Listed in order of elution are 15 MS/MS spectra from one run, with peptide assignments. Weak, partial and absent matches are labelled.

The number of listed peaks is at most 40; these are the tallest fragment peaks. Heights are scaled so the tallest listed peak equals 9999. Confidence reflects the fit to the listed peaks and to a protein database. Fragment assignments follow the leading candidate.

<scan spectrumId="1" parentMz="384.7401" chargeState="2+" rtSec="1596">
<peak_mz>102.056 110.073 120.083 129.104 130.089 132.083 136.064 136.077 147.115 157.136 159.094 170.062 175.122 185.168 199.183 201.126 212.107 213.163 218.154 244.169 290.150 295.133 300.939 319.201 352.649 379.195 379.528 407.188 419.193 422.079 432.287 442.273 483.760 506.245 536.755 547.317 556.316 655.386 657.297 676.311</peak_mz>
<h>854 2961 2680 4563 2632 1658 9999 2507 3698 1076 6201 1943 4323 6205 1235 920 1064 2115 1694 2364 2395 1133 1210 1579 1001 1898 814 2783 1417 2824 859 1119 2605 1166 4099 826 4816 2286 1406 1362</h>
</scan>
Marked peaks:
129.104: y1-H2O
130.089: y1-NH3
147.115: y1
185.168: a2
213.163: b2
244.169: y2
442.273: y4
556.316: y5
655.386: y6
Peptide: IVNPTPK
Certainty: 98%
Other contenders: nothing close
Formula: C35H61N9O10
Bonds covered: 5 of 6
Cleavage: one end was not made by the enzyme
Order taken from the database: P4-T5

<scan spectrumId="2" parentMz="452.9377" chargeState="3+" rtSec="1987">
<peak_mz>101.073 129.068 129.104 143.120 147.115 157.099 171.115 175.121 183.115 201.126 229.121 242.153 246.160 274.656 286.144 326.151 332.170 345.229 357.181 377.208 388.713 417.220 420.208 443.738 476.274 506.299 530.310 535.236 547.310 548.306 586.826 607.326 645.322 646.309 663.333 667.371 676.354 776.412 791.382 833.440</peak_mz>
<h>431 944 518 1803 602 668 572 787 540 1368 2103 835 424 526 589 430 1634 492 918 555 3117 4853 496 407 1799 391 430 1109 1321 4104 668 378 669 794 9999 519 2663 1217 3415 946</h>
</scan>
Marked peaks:
147.115: y1
377.208: y3
476.274: y4
506.299: y9 2+
Peptide: RTSHISVVVTEK at M+1
Certainty: 35%
Other contenders: nothing close

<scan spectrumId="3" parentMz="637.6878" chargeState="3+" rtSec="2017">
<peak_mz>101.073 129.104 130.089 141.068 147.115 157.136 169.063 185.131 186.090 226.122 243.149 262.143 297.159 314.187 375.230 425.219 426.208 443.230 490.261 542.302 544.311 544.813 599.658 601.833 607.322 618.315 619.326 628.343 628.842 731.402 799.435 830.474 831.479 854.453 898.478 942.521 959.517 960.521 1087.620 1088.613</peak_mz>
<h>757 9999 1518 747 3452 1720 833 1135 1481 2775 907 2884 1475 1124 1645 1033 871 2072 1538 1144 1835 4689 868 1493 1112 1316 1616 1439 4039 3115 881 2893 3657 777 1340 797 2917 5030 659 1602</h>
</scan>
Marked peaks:
130.089: y1-NH3
147.115: y1
157.136: a2
185.131: b2
628.842: y11-H2O 2+
854.453: y15-NH3 2+
898.478: y16 2+
Peptide: IAQANHTSVEELKNINK at M+2
Certainty: 45%
Other contenders: nothing close

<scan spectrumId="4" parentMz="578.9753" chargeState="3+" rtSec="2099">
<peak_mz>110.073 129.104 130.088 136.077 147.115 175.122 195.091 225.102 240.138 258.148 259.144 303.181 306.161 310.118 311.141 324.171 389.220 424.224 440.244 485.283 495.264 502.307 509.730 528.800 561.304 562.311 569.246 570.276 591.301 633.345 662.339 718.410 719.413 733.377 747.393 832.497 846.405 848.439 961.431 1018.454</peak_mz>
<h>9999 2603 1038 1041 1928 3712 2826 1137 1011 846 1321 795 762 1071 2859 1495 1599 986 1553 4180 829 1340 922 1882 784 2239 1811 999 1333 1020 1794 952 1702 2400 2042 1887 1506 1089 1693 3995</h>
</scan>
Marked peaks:
129.104: y1-H2O
130.088: y1-NH3
147.115: y1
240.138: b2-NH3
258.148: y2-NH3
389.220: y3
485.283: y4-NH3
502.307: y4
633.345: y5
747.393: y6
848.439: y7
Peptide: QKITAENTTNMLNQK at M+1
Certainty: 90%
Other contenders: nothing close
Formula: C71H124N22O26S
Bonds covered: 6 of 14
Order taken from the database: Q1-T8, N13-Q14

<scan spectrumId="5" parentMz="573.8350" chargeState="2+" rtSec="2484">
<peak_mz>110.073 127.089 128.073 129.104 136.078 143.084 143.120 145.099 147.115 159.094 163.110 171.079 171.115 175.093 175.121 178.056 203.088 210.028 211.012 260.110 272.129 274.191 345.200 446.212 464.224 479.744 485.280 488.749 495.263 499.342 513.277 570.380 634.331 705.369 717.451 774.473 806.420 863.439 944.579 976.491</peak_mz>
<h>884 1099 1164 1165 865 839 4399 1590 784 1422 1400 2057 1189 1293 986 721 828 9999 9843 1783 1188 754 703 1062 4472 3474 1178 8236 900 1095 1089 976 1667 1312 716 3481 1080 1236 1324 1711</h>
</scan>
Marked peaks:
129.104: y1-H2O
147.115: y1
175.093: a2
203.088: b2
260.110: b3
499.342: y4
570.380: y5
717.451: y6
774.473: y7
944.579: y9
Peptide: AMGIGFAPVRK
Certainty: 90%
Other contenders: nothing close
Formula: C52H87N15O12S
Bonds covered: 7 of 10
Protein: Adenine phosphoribosyltransferase (apt, A0A1D2L5C2)
Cleavage: one end was not made by the enzyme
Order taken from the database: A1-M2, P8-R10

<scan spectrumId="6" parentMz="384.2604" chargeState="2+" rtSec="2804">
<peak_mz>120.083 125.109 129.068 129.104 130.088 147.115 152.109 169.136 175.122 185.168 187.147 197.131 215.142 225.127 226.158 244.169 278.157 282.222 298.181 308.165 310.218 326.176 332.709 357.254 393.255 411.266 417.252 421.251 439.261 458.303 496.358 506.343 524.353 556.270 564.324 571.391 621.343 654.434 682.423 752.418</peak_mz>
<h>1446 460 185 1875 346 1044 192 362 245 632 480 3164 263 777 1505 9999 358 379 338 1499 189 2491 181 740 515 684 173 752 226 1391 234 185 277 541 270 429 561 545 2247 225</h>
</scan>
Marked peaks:
129.104: y1-H2O
130.088: y1-NH3
147.115: y1
169.136: a2
187.147: internal IT-CO
197.131: b2
215.142: internal IT
226.158: y2-H2O
244.169: y2
282.222: a3
298.181: internal T(-18.01)IT
310.218: b3
357.254: y3
393.255: b4-H2O
411.266: b4
458.303: y4
496.358: a5
506.343: b5-H2O
524.353: b5
571.391: y5
654.434: y6
Peptide: LT(-18.01)ITIPK
Certainty: 90%
Other contenders: nothing close
Formula: C37H66N8O9
Bonds covered: 6 of 6
Protein: Trigger factor (tig, A0A1D2L5E3)
Order taken from the database: none

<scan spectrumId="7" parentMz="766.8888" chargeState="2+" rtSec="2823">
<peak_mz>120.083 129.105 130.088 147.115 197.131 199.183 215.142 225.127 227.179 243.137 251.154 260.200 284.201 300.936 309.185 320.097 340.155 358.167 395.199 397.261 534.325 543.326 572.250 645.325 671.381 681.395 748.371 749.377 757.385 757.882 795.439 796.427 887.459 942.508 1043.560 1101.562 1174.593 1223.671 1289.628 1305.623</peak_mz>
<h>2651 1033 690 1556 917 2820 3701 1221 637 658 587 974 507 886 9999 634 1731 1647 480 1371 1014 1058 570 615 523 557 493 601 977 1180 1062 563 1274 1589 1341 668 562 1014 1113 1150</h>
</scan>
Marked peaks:
120.083: F immonium
129.105: y1-H2O
130.088: y1-NH3
147.115: y1
215.142: a2
225.127: b2-H2O
243.137: b2
251.154: internal HL
260.200: y2
340.155: b3-H2O
358.167: b3
397.261: y3
534.325: y4
572.250: b5-H2O
681.395: y5
795.439: y6
942.508: y7
1043.560: y8
1174.593: y9
1289.628: y10
Peptide: ELDMTFNFHHLK at M+1
Certainty: 99%
Other contenders: nothing close
Formula: C70H102N18O19S
Bonds covered: 10 of 11
Protein: Alpha,alpha-phosphotrehalase (treC, A0A1D2LT62)
Order taken from the database: E1-L2

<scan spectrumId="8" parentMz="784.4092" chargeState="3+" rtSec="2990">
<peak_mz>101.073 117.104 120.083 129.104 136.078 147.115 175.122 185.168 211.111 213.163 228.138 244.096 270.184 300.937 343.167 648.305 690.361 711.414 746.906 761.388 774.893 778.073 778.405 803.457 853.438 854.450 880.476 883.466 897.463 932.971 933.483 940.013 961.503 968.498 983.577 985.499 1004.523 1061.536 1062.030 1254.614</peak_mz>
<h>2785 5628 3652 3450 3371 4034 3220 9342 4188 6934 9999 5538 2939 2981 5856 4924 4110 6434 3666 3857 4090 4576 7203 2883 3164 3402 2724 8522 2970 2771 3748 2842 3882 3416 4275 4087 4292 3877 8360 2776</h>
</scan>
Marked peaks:
101.073: a1
175.122: y1
244.096: b2
343.167: b3
690.361: y13 2+
746.906: y14 2+
778.073: precursor-H2O 3+
778.405: precursor-NH3 3+
803.457: y15 2+
883.466: y16 2+
940.013: y17 2+
983.577: y9
1004.523: y18 2+
Peptide: QDVEIC(+57.02)IISGDHPQTVAQIAR at M+1
Certainty: 90%
Other contenders: nothing close
Formula: C99H164N30O34S
Bonds covered: 9 of 20
Order taken from the database: Q1-D2, S9-H12, P13-A20

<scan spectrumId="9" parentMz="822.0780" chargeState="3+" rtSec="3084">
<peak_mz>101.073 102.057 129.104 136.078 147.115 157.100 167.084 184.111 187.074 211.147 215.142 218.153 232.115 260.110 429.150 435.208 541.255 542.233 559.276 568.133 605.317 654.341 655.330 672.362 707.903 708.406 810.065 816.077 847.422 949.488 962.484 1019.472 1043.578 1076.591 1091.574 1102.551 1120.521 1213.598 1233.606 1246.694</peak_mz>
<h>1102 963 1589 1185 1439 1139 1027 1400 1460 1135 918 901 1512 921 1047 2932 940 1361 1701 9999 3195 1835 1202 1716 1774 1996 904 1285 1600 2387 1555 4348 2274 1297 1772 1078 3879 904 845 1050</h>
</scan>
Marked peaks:
101.073: a1
102.057: E immonium
129.104: y1-H2O
147.115: y1
218.153: y2
232.115: a2
260.110: b2
429.150: b4-NH3
435.208: y4
541.255: b5-H2O
542.233: b5-NH3
605.317: y6
654.341: b6-H2O
672.362: b12 2+
816.077: precursor-NH3 3+
847.422: y8
1019.472: y10
1120.521: y11
1213.598: b11-NH3
1233.606: y12
Peptide: QMGEIIKETAELTGDNQGLGC(+57.02)AK at M+1
Certainty: 90%
Other contenders: nothing close
Formula: C101H171N29O38S2
Bonds covered: 9 of 22
Protein: UPF0210 protein BTBSAS_10170 (BTBSAS_10170, A0A1D2KX52)
Order taken from the database: Q1-M2, G3-E11, G14-D15, N16-Q17, G18-L19, G20-C21

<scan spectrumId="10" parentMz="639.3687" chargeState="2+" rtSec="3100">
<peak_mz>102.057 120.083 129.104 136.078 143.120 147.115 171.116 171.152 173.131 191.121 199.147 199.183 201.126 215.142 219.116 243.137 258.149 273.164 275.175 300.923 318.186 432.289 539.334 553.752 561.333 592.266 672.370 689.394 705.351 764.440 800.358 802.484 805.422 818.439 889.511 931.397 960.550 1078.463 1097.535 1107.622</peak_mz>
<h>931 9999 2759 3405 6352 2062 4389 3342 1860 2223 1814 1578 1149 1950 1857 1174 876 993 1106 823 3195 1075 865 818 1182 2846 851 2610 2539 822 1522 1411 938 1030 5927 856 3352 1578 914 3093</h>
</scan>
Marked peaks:
102.057: E immonium
120.083: F immonium
129.104: y1-H2O
143.120: a2
147.115: y1
171.116: b2
191.121: internal FA-CO
201.126: y2-NH3
215.142: internal TL
219.116: internal FA
318.186: b3
432.289: y4
561.333: y5
672.370: y6-NH3
689.394: y6
802.484: y7
889.511: y8
960.550: y9
1107.622: y10
Peptide: AVFASIQETLAK
Certainty: 99%
Other contenders: nothing close
Formula: C58H96N14O18
Bonds covered: 8 of 11
Protein: HU family DNA-binding protein (hbs, A0A1D2JWY2)
Cleavage: one end was not made by the enzyme
Order taken from the database: A1-V2, T9-A11

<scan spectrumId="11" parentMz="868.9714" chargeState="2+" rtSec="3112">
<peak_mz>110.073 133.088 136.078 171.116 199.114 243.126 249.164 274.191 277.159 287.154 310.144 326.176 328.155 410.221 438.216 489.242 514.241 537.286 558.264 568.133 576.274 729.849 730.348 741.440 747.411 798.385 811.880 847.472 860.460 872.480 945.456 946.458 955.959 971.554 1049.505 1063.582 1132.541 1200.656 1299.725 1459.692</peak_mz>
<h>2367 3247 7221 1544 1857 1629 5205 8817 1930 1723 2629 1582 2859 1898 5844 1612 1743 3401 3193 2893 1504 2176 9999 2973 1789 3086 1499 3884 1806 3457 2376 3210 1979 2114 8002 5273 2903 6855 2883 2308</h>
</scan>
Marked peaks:
110.073: H immonium
274.191: y2
410.221: a4
438.216: b4
537.286: b5
741.440: y7
747.411: y14 2+
860.460: precursor-NH3 2+
872.480: y8
971.554: y9
1200.656: y11
1299.725: y12
Peptide: (+43.01)-TVGHVTQVMGPVVDVR
Certainty: 30%
Other contenders: nothing close

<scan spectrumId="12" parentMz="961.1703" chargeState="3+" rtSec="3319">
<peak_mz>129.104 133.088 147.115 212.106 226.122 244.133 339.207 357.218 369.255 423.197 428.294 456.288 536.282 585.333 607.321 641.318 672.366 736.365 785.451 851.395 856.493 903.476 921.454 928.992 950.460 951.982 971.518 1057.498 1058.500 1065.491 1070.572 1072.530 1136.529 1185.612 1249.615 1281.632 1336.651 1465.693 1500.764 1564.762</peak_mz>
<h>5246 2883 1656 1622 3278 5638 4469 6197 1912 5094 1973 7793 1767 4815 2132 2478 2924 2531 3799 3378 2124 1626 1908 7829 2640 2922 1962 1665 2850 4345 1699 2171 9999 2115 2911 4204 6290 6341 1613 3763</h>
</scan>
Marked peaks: none
Peptide: unidentified

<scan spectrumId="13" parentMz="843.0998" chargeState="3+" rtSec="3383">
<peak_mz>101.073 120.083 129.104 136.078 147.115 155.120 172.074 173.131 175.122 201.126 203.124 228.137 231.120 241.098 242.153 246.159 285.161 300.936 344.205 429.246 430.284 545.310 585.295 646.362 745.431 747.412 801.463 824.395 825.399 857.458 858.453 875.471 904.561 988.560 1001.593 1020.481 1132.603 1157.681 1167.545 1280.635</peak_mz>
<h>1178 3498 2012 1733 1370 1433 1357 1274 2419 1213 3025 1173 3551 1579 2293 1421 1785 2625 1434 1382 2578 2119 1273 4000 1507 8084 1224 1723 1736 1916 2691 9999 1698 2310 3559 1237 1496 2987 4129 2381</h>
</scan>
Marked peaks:
101.073: Q immonium
120.083: F immonium
136.078: Y immonium
172.074: internal NG
173.131: internal SI-CO
175.122: y1
201.126: internal SI
203.124: a2
228.137: internal IN
231.120: b2
242.153: internal IQ
246.159: y2
285.161: internal ING
344.205: b3
430.284: y4
545.310: y5
646.362: y6
747.412: y7
857.458: y8-H2O
858.453: y8-NH3
875.471: y8
988.560: y9
1020.481: b9
1132.603: y11
1167.545: b10
1280.635: b11
Peptide: VMLYFHDGGFINGSIQTTDALAR at M+1
Certainty: 95%
Other contenders: VMLYFHDGGFIN(+0.98)GSIQTTDALAR (5%)
Formula: C113H172N30O34S
Bonds covered: 14 of 22
Protein: Alpha/beta hydrolase (BTBSAS_10145, A0A1D2K034)
Order taken from the database: V1-M2, Y4-G9, G13-S14, A20-L21

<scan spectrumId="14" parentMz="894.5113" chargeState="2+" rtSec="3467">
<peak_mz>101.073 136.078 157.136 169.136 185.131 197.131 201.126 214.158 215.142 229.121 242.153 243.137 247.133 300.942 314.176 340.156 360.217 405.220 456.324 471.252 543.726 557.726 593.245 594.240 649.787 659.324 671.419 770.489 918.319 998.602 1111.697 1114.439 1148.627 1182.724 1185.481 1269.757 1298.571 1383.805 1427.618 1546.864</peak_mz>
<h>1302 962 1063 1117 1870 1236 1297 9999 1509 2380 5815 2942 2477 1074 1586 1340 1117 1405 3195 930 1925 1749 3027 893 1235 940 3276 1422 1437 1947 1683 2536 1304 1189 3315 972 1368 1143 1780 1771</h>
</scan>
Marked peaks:
101.073: a1
136.078: Y immonium
157.136: internal AL-CO
185.131: internal AL
201.126: internal LD-CO
214.158: a2
229.121: internal LD
242.153: b2
405.220: b3
456.324: y4
659.324: b6-H2O
671.419: y7
770.489: y8
998.602: y10
1111.697: y11
1182.724: y12
1269.757: y13
1383.805: y14
1546.864: y15
Peptide: (+57.02)-AIYNSALDLVGGTPIVK
Certainty: 70%
Other contenders: nothing close

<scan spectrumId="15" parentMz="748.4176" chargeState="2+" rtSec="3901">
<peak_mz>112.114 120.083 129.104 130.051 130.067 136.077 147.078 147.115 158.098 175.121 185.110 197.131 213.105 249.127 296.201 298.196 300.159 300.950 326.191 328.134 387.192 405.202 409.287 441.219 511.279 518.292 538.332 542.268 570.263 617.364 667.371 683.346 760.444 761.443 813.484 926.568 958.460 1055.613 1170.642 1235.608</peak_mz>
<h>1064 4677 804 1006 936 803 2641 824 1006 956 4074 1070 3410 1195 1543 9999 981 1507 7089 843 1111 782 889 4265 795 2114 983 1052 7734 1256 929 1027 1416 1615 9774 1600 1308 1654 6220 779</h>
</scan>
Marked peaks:
112.114: a1
129.104: y1-H2O
147.115: y1
197.131: internal PV
296.201: internal PVV
298.196: a2
326.191: b2
387.192: y3-H2O
405.202: y3
409.287: internal IPVV
441.219: b3
518.292: y4
538.332: internal PVVIE
542.268: a4
570.263: b4
617.364: y5
667.371: internal PVVIEE
683.346: b5
813.484: y7
926.568: y8
1055.613: y9
1170.642: y10
Peptide: (+26.02)-IWDEIPVVIEEK
Certainty: 85%
Other contenders: nothing close
Bonds covered: 8 of 11
Protein: Alanine--tRNA ligase (alaS, A0A1D2KAI1)
Order taken from the database: I1-W2, P6-V7

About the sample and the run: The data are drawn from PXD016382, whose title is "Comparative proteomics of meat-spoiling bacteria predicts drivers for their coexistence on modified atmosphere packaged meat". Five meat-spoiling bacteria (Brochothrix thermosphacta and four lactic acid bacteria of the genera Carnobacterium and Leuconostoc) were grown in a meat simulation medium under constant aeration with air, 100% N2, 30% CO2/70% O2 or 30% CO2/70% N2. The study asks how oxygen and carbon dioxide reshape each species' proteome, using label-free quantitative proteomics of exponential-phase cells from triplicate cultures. Cells lysed in 8 M urea by bead beating, reduced (DTT), alkylated (chloroacetamide), trypsin digested, desalted; nanoLC C18 50 min gradient on Q Exactive HF-X, DDA, HCD, positive mode, label-free quantification. Digestion: trypsin. Instrument: Q Exactive HF-X, HCD.